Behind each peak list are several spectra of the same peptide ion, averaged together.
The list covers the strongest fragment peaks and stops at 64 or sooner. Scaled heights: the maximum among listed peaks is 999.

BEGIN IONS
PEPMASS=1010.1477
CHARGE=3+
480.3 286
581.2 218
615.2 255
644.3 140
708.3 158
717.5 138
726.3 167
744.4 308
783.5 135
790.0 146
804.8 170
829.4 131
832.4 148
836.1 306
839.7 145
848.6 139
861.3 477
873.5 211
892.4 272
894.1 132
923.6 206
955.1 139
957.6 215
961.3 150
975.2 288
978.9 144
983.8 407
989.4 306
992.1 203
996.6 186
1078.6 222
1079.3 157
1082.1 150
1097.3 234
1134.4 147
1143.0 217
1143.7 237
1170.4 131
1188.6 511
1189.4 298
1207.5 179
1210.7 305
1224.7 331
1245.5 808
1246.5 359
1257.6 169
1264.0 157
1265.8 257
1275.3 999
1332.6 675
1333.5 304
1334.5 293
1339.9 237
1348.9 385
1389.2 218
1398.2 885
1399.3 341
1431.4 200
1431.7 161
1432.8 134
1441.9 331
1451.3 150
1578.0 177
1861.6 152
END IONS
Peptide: STLDQYKPGM(+15.99)DVVFVSGWEEYTFVSK
Estimated confidence: 0.99
PTMs: oxidation on M10 | Monoisotopic mass: 3027.4212 Da | Matched intensity: 53% | Protein match: Zinc-type alcohol dehydrogenase-like protein PB24D3.08c (SPAPB24D3.08c, Q9C0Y6) | Residues the ladder does not order: S1-Y6, P8-V12, W18-E19
Fragment annotation: b22^2 = 1275.3 | b24^2 = 1398.2 | y10 = 1245.5 | y11 = 1332.6 | y9 = 1188.6 | b23^2 = 1348.9 | y10 iso1 = 1246.5 | b25^2 = 1441.9 | b21^2 = 1224.7 | y6 = 744.4 | y11 iso1 = 1333.5 | y9 iso1 = 1189.4 | y4 = 480.3 | b16^2 = 892.4 | y19^2 = 1097.3 | b19^2 = 1078.6 | y5 = 581.2 | b24-18^2 = 1389.2 | b20^2 = 1143.0 | y7 = 873.5 | b13^2 or y6-18 = 726.3 | y12 = 1431.7 | b6 = 708.3 | y13^2 = 790.0 | y14^2 = 839.7 | y12 iso1 = 1432.8

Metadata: The sample comes from Schizosaccharomyces pombe. The data were collected using CID fragmentation. MS2 resolution: low (0.5 m/z tolerance).